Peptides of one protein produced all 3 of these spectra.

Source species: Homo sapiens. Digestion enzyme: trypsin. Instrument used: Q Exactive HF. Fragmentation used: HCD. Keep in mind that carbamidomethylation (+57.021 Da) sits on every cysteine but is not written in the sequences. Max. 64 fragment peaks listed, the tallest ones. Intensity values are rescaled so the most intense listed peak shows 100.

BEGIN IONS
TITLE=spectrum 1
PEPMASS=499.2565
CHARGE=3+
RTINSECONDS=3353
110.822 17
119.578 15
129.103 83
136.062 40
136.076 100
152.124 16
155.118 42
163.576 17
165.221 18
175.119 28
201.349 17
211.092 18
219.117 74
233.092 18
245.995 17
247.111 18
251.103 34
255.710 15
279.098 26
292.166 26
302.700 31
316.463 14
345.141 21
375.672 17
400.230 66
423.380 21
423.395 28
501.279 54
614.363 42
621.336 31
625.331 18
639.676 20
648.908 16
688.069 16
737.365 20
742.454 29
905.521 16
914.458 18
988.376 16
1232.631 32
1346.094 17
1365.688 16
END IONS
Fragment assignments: 175.119 [y1 +R] | 400.230 [y4 +PGA] | 501.279 [y5 +T] | 614.363 [y6 +I] | 742.454 [y7 +K] | 905.521 [y8 +Y] | 625.331 [y12^2+] | 247.111 [b2 +M[Oxidation]V] | 1232.631 [y12-NH3] | 219.117 [a2] | 345.141 [int SADA] | 136.076 [imm. Y]
Putative IDs:
- M[Oxidation]VSADAYKITPGAR, 99%

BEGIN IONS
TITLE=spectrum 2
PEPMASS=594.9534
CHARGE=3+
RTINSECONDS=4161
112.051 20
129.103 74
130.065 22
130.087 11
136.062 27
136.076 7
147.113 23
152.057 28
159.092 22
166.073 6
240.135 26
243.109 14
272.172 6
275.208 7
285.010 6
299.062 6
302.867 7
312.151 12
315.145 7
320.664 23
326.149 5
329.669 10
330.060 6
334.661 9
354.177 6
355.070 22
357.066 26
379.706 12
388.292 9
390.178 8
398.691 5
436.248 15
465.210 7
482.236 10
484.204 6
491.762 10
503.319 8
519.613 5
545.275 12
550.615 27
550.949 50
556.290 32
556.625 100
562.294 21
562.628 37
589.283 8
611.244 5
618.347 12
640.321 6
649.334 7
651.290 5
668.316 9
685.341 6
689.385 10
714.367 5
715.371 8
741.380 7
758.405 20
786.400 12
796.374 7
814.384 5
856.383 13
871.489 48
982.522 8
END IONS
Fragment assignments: 147.113 [y1 +K] | 275.208 [y2 +K] | 388.292 [y3 +L] | 503.319 [y4 +D] | 618.347 [y5 +D] | 689.385 [y6 +A] | 856.383 [y7 +S[Phospho]] | 814.384 [b6] | 129.103 [y1-H2O] | 130.087 [y1-NH3] | 758.405 [y7-H3PO4] | 379.706 [y7-H3PO4^2+] | 871.489 [y8-H3PO4] | 436.248 [y8-H3PO4^2+] | 714.367 [y12-H3PO4^2+] | 240.135 [b2-H2O] | 354.177 [b3-H2O] | 482.236 [b4-H2O] | 668.316 [b5-H2O] | 334.661 [b5-H2O^2+] | 796.374 [b6-H2O] | 398.691 [b6-H2O^2+] | 562.294 [precursor-H3PO4^3+] | 589.283 [precursor-NH3^3+] | 556.290 [int QWQL] | 159.092 [imm. W] | 562.628 [precursor-H3PO4^3+ isotope]
Putative IDs:
- EKNQWQLS[Phospho]ADDLKK, 99%

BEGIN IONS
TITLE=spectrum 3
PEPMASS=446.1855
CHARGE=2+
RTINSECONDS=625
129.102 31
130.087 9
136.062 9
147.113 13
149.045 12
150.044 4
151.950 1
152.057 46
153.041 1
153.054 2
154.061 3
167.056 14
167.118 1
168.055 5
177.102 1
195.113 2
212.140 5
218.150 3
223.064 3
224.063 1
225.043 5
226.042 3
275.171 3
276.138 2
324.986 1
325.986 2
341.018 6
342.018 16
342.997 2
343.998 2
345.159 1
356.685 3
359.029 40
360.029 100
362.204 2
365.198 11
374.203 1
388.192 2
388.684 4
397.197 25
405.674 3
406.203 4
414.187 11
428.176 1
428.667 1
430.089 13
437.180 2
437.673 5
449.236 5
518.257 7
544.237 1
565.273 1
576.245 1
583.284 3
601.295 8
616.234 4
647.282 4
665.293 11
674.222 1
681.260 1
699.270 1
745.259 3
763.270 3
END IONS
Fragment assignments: 147.113 [y1 +K] | 218.150 [y2 +A] | 275.171 [y3 +G] | 362.204 [y4 +S] | 449.236 [y5 +S] | 616.234 [y6 +S[Phospho]] | 763.270 [y7 +M[Oxidation]] | 276.138 [b2 +KM[Oxidation]] | 674.222 [b6] | 745.259 [b7 +A] | 129.102 [y1-H2O] | 130.087 [y1-NH3] | 518.257 [y6-H3PO4] | 665.293 [y7-H3PO4] | 699.270 [y7-CH4SO] | 212.140 [b2-CH4SO] | 345.159 [b3-H3PO4] | 576.245 [b6-H3PO4] | 647.282 [b7-H3PO4] | 681.260 [b7-CH4SO] | 397.197 [precursor-H3PO4^2+] | 414.187 [precursor-CH4SO^2+] | 437.180 [precursor-H2O^2+] | 437.673 [precursor-NH3^2+]
Putative IDs:
- KM[Oxidation]S[Phospho]SSGAK, 98%

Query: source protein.
2',3'-cyclic-nucleotide 3'-phosphodiesterase (CNP, P09543).

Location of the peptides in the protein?
KMSSSGAK (20-27), MVSADAYKITPGAR (80-93), EKNQWQLSADDLKK (163-176).

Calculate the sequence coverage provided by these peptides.
The sequence coverage is 36 of 421 residues, equal to 9%.